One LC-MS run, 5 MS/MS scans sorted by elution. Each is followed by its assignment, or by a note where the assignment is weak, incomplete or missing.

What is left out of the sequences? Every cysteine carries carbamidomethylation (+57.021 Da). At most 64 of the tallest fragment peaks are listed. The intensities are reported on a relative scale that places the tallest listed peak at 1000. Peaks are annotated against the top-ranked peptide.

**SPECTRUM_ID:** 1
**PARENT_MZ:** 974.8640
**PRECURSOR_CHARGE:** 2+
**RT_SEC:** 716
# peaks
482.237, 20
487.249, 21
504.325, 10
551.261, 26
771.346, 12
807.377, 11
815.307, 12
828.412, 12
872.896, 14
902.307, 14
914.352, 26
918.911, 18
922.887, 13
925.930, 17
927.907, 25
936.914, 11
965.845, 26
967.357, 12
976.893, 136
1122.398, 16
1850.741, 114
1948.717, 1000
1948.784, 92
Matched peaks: b4 = 482.24, y4 = 487.25, b5-H3PO4 = 551.26, y7 = 914.35, prec-H2O++ = 965.85, b9 = 1122.40, prec = 1948.72
Matches: {"HKSES[Phospho]PCESPY[Phospho]PNEK": 0.70, "HKSES[Phospho]PCES[Phospho]PYPNEK": 0.10, "HKSESPCES[Phospho]PY[Phospho]PNEK": 0.10}
The doubt is over which residue is modified.
Protein's organism: Homo sapiens

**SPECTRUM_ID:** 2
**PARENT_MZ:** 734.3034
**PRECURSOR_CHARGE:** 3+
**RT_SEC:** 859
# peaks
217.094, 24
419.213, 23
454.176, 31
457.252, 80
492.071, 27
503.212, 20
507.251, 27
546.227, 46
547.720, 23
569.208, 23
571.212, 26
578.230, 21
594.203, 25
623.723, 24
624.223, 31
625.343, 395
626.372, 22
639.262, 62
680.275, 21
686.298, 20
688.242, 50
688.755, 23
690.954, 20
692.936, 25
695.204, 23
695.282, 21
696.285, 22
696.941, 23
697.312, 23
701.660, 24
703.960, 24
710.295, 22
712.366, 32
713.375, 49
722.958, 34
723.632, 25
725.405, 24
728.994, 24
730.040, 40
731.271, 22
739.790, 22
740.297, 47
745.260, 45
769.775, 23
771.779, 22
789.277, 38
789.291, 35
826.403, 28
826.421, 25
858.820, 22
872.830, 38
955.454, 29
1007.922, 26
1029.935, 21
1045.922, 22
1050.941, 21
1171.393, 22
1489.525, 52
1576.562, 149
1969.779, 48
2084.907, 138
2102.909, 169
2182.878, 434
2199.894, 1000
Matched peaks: b10-H3PO4++ = 454.18, y4 = 457.25, b12-H3PO4++ = 546.23, b13++ = 623.72, b13++ isotope = 624.22, y6 = 625.34, b14-H3PO4++ = 639.26, b14++ = 688.24, b15-H3PO4++ = 696.29, y7 = 712.37, y14++ = 739.79, b15++ = 745.26, y8 = 826.42, b18++ = 872.83, y9 = 955.45, b12-H2O = 1171.39, b15 = 1489.53, b16 = 1576.56, b20 = 1969.78
Matches: {"TSGGDHAPDS[Phospho]PSGENSPAPQGR": 0.55, "T[Phospho]SGGDHAPDSPSGENSPAPQGR": 0.25, "TS[Phospho]GGDHAPDSPSGENSPAPQGR": 0.10}
The doubt is over which residue is modified.
Protein's organism: Homo sapiens

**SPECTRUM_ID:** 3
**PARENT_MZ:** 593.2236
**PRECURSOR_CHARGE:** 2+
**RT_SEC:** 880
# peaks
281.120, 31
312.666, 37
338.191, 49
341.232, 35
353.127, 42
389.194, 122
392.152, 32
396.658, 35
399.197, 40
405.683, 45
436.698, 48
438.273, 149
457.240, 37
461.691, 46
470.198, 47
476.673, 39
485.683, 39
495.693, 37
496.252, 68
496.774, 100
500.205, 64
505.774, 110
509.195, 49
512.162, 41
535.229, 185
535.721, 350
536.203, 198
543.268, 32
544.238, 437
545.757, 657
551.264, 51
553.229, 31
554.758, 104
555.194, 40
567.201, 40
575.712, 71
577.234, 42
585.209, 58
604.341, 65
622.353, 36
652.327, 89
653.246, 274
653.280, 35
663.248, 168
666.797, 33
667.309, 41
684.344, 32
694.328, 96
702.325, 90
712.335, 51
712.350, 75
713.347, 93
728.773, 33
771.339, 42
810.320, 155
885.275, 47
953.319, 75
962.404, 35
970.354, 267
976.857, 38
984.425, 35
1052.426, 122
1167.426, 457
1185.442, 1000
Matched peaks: y6-H2O++ = 396.66, y3 = 399.20, y7-H3PO4++ = 436.70, y7-H2O++ = 476.67, y7++ = 485.68, y4 = 496.25, y8++ = 536.20, prec-H3PO4++ = 544.24, y5 = 663.25, y6-H3PO4 = 712.34, y6 = 810.32, y7-NH3 = 953.32, y7 = 970.35, prec = 1185.44
Matches: {"NTCFS[Phospho]PDHK": 0.99}
Protein's organism: Homo sapiens

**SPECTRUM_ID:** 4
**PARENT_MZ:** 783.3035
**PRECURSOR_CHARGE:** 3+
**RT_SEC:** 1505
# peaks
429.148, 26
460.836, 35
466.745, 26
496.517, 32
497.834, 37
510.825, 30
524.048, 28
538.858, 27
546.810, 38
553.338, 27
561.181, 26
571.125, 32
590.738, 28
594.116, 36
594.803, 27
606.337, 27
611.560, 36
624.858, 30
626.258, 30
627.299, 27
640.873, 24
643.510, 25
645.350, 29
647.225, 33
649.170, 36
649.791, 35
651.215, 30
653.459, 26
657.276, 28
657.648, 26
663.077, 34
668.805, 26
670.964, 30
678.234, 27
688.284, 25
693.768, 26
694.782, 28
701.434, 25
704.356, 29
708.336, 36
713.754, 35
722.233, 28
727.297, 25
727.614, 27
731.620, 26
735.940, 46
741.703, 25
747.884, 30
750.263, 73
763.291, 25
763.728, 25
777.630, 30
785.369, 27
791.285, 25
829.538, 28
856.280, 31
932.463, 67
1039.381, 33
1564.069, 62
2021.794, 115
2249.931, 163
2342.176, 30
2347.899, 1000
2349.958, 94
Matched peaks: b9-H2O = 678.23, b10-H3PO4 = 727.30, prec-NH3+++ = 777.63, y9 = 932.46, y20++ = 1039.38, prec = 2347.90
Matches: {"AAGAGGS[Phospho]GSESDHT[Phospho]APSGVGSSWR": 0.20, "AAGAGGSGS[Phospho]ESDHT[Phospho]APSGVGSSWR": 0.10, "AAGAGGSGSES[Phospho]DHT[Phospho]APSGVGSSWR": 0.05, "none of these": 0.65}
The doubt is over which residue is modified.

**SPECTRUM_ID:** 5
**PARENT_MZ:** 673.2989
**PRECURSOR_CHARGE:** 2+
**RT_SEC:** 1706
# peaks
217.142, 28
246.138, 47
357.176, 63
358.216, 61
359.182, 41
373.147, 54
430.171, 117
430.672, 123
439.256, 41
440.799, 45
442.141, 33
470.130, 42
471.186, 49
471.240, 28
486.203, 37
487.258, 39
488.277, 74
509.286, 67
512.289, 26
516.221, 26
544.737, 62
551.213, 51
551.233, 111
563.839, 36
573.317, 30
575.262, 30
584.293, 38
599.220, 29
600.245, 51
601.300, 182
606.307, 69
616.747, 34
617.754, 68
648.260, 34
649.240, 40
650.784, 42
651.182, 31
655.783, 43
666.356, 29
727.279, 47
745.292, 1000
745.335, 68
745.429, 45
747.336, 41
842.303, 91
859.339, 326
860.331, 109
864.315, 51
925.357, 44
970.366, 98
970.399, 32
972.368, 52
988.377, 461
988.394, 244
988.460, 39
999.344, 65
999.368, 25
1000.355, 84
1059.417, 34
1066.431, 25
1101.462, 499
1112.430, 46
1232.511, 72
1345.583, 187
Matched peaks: int. IEN = 357.18, b3 = 358.22, y5++ = 373.15, y6++ = 430.17, y6++ isotope = 430.67, int. PY[Phospho]E = 470.13, b4 = 487.26, y8++ = 551.23, b5 = 601.30, y5-H2O = 727.28, y5 = 745.29, y6-NH3 = 842.30, y6 = 859.34, y7-H2O = 970.37, y7 = 988.38, y8 = 1101.46, y9 = 1232.51, prec = 1345.58
Matches: {"LMIENPY[Phospho]ETR": 0.99}
Protein's organism: Homo sapiens

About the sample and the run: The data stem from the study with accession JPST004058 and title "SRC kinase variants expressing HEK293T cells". The sample is from Homo sapiens. Sample details: strain: HEK293T; material: cell lysate; extract: TiO2 phosphopeptide enrichment. The proteins were cleaved with trypsin.